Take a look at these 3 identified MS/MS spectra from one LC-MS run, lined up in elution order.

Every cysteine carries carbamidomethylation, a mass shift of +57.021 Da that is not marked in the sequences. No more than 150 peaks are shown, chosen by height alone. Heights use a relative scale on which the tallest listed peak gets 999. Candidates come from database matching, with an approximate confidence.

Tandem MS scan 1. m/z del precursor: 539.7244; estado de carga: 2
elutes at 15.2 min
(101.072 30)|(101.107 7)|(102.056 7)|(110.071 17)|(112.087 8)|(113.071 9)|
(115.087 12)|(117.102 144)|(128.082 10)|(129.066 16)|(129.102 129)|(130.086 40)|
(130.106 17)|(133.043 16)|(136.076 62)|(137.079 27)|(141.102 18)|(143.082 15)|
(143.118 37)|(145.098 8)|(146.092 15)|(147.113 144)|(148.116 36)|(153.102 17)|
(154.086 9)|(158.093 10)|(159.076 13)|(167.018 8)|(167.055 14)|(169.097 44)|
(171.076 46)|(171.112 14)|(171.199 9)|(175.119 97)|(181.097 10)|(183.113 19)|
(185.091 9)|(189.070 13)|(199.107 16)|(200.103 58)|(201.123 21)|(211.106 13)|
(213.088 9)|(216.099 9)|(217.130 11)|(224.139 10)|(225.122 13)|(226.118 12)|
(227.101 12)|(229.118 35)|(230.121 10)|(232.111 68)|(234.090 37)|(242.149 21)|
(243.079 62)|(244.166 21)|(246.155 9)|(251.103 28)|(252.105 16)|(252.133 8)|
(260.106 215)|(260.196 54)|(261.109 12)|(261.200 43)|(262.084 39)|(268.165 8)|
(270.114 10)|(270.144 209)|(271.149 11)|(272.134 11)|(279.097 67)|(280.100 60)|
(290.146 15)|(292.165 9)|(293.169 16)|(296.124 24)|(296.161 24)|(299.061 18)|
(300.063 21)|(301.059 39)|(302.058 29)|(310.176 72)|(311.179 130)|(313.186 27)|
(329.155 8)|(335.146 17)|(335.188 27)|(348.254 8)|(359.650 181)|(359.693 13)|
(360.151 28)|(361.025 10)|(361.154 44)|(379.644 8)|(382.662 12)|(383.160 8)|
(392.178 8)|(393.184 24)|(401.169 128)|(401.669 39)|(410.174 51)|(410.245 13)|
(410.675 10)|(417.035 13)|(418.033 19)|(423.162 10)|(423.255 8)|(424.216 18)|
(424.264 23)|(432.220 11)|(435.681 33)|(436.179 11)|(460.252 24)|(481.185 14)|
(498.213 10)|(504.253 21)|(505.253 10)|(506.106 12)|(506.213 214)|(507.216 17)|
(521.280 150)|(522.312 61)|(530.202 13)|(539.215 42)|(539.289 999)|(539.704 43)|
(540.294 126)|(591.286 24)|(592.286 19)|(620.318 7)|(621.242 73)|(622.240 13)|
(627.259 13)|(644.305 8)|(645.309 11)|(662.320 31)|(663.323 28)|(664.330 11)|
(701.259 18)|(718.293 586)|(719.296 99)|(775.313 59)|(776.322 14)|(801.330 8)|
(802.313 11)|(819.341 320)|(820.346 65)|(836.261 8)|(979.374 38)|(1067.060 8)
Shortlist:
* VCTPDGNCR - 0.99
Mods: only the fixed ones; Chemical formula: C40H67N15O16S2; Observed mass: 1077.434 Da
Explained peaks:
mz,ion
112.087,R-NH3 immonium
133.043,C(cam) immonium
158.093,y1-NH3
171.112,internal-TP-CO
175.119,y1
181.097,internal-TP-H2O
185.091,internal-PD-CO
199.107,internal-TP
213.088,internal-PD
232.111,a2
234.090,internal-CT-CO
260.106,b2
261.109,b2 isotope
262.084,internal-CT
335.146,y2
359.650,y6^2+
360.151,y6^2+ isotope
361.154,b3
401.169,y7-H2O^2+
401.669,y7-H2O^2+ isotope
410.174,y7^2+
410.675,y7^2+ isotope
481.185,y8-H2O^2+
506.213,y4
507.216,y4 isotope
621.242,y5
622.240,y5 isotope
718.293,y6
719.296,y6 isotope
801.330,y7-H2O
802.313,y7-NH3
819.341,y7
820.346,y7 isotope
979.374,y8

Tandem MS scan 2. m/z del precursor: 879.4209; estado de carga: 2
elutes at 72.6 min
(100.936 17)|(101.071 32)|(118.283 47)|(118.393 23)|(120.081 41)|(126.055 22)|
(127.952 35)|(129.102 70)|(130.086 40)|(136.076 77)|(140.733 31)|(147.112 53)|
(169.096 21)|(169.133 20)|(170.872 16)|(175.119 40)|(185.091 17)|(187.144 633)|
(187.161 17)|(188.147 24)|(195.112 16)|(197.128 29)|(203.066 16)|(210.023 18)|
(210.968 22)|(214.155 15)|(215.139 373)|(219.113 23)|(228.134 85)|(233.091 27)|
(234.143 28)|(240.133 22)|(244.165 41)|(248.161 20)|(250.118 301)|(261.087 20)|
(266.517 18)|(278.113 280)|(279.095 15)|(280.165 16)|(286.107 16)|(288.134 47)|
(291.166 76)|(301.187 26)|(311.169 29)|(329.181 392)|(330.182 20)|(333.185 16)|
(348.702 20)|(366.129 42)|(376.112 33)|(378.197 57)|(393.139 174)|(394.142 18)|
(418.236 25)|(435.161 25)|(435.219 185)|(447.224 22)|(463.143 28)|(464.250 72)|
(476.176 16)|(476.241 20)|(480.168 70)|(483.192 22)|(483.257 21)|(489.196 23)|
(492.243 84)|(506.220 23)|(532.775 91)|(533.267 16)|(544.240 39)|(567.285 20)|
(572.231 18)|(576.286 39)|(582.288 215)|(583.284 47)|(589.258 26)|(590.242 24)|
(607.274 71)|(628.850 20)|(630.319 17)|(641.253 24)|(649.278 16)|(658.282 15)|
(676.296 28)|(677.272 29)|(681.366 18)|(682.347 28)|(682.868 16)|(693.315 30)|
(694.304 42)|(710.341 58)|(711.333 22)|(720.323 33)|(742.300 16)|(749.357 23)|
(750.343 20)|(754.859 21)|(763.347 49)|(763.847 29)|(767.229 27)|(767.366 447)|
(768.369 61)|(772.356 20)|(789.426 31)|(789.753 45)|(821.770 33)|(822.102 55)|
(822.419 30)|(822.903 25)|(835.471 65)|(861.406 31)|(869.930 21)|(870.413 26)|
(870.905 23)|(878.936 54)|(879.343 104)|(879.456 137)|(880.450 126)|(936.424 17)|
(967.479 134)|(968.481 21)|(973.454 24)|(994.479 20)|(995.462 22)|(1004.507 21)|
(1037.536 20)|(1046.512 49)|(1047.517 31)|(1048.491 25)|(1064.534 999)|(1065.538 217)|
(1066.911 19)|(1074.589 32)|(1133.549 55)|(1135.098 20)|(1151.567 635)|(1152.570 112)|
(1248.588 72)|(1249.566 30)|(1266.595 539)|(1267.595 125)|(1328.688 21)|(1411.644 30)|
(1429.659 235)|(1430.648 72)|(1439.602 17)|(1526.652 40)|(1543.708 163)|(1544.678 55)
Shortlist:
* TLNYDSPSLGQFGSGSK - 0.99
Mods: none; Chemical formula: C76H116N20O28; Observed mass: 1756.827 Da
Explained peaks:
mz,ion
101.071,Q immonium
120.081,F immonium
129.102,y1-H2O
130.086,y1-NH3
136.076,Y immonium
147.112,y1
185.091,internal-SP
187.144,a2
188.147,a2 isotope
197.128,b2-H2O
203.066,internal-DS
215.139,b2
228.134,internal-LN
234.143,y2
250.118,internal-NY-CO
278.113,internal-NY
279.095,internal-YD
291.166,y3
301.187,a3
311.169,b3-H2O
329.181,b3
330.182,b3 isotope
366.129,internal-YDS
378.197,y4
393.139,internal-NYD
394.142,internal-NYD isotope
435.219,y5
464.250,a4
480.168,internal-NYDS
483.257,internal-PSLGQ
492.243,b4
506.220,internal-LNYD
532.775,y11^2+
567.285,y12-H2O^2+
576.286,y12^2+
582.288,y6
589.258,b5-H2O
590.242,b5-NH3
607.274,b5
630.319,internal-PSLGQF
676.296,b6-H2O
677.272,b6-NH3
693.315,y7-NH3
694.304,b6
710.341,y7
749.357,y8-H2O
750.343,y8-NH3
763.347,y15-H2O^2+
763.847,y15-H2O^2+ isotope
767.366,y8
768.369,y8 isotope
772.356,y15^2+
870.413,prec-H2O^2+
967.479,y10
968.481,y10 isotope
973.454,b9-H2O
1048.491,b10
1064.534,y11
1065.538,y11 isotope
1133.549,y12-H2O
1151.567,y12
1152.570,y12 isotope
1248.588,y13-H2O
1249.566,y13-NH3
1266.595,y13
1267.595,y13 isotope
1411.644,y14-H2O
1429.659,y14
1543.708,y15

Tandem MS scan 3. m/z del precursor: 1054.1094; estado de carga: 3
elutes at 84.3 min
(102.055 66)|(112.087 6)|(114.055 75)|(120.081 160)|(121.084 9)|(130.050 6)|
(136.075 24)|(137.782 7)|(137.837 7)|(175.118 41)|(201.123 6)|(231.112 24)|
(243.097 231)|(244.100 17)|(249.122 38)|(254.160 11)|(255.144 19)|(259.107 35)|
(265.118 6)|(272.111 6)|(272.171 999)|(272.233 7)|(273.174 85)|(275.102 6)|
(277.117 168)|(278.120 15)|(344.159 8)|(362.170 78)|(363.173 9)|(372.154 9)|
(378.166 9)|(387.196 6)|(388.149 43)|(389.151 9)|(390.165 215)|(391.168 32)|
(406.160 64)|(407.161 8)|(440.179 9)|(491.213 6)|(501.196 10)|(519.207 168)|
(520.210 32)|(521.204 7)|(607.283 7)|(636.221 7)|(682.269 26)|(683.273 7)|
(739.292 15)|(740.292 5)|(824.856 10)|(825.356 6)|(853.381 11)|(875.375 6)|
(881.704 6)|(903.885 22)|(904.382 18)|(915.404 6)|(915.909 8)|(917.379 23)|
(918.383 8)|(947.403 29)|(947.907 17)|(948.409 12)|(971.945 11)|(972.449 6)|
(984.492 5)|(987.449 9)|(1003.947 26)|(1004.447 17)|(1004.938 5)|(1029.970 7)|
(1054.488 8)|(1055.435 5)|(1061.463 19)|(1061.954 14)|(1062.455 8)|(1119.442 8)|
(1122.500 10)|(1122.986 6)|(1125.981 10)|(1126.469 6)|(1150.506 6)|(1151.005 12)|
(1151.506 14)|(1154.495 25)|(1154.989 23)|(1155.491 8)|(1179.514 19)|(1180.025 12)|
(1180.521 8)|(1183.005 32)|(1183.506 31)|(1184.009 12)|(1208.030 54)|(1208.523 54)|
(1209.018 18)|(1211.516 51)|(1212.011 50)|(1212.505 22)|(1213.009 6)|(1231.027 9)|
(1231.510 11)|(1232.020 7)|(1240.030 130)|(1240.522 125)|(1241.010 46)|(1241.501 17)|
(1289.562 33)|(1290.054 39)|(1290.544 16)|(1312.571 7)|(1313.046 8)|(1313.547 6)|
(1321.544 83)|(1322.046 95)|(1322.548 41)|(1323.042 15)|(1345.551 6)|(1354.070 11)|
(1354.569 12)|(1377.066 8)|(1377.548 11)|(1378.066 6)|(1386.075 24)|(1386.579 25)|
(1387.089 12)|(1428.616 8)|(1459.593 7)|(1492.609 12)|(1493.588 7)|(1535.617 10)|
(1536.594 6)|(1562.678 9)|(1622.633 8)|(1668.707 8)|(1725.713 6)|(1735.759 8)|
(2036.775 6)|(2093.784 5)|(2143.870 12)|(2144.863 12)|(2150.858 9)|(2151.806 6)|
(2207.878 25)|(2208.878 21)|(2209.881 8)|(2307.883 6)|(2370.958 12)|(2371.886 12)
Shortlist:
* (ac)-AEFEYGGGGEDLSGTRPFESDYM(ox)GYDPR - 0.99
Mods: acetylation on the N-terminus and oxidation on M23; Chemical formula: C137H190N34O51S; Observed mass: 3159.306 Da
Explained peaks:
mz,ion
102.055,E immonium
112.087,R-NH3 immonium
114.055,b1
120.081,F immonium
121.084,F immonium isotope
136.075,Y immonium
175.118,y1
201.123,internal-LS
243.097,b2
244.100,b2 isotope
249.122,internal-EF-CO
254.160,y2-H2O
255.144,y2-NH3
259.107,internal-EF-H2O
272.171,y2
273.174,y2 isotope
277.117,internal-EF
278.120,internal-EF isotope
362.170,a3
363.173,a3 isotope
372.154,b3-H2O
387.196,y3
388.149,internal-EFE-H2O
389.151,internal-EFE-H2O isotope
390.165,b3
391.168,b3 isotope
406.160,internal-EFE
407.161,internal-EFE isotope
440.179,internal-FEY
491.213,a4
501.196,b4-H2O
519.207,b4
520.210,b4 isotope
607.283,y5
682.269,b5
683.273,b5 isotope
739.292,b6
740.292,b6 isotope
824.856,y13^2+
825.356,y13^2+ isotope
853.381,y7-CH4SO
875.375,y14^2+
903.885,y15^2+
904.382,y15^2+ isotope
915.404,y16-CH4SO^2+
915.909,y16-CH4SO^2+ isotope
917.379,y7
918.383,y7 isotope
947.403,y16^2+
947.907,y16^2+ isotope
948.409,y16^2+ 2nd isotope
971.945,y17-CH4SO^2+
972.449,y17-CH4SO^2+ isotope
1003.947,y17^2+
1004.447,y17^2+ isotope
1055.435,y9-CH4SO
1061.463,y18^2+
1119.442,y9
1122.500,y20-CH4SO^2+
1125.981,y19^2+
1151.005,y21-CH4SO^2+
1151.506,y21-CH4SO^2+ isotope
1154.495,y20^2+
1154.989,y20^2+ isotope
1155.491,y20^2+ 2nd isotope
1179.514,y22-CH4SO^2+
1180.025,y22-CH4SO^2+ isotope
1180.521,y22-CH4SO^2+ 2nd isotope
1183.005,y21^2+
1183.506,y21^2+ isotope
1184.009,y21^2+ 2nd isotope
1208.030,y23-CH4SO^2+
1208.523,y23-CH4SO^2+ isotope
1209.018,y23-CH4SO^2+ 2nd isotope
1211.516,y22^2+
1212.011,y22^2+ isotope
1212.505,y22^2+ 2nd isotope
1213.009,y22^2+ 3rd isotope
1231.027,y23-H2O^2+
1231.510,y23-NH3^2+
1232.020,y23-NH3^2+ isotope
1240.030,y23^2+
1240.522,y23^2+ isotope
1289.562,y24-CH4SO^2+
1290.054,y24-CH4SO^2+ isotope
1313.046,y24-NH3^2+
1313.547,y24-NH3^2+ isotope
1321.544,y24^2+
1322.046,y24^2+ isotope
1322.548,y24^2+ 2nd isotope
1323.042,y24^2+ 3rd isotope
1354.070,y25-CH4SO^2+
1354.569,y25-CH4SO^2+ isotope
1377.066,y25-H2O^2+
1377.548,y11-H2O
1386.075,y25^2+
1386.579,y25^2+ isotope
1387.089,y25^2+ 2nd isotope
1492.609,y12
1493.588,b27^2+
1668.707,b16

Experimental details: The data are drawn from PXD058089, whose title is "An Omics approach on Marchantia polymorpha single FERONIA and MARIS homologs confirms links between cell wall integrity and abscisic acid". In terms of species, the sample is from Marchantia polymorpha. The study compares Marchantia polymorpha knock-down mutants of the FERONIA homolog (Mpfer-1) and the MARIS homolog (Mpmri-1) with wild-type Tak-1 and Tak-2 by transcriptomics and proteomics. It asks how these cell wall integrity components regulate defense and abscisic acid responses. Proteins were proteolysed with trypsin. Instrument: Q Exactive Plus (fragmentation by HCD).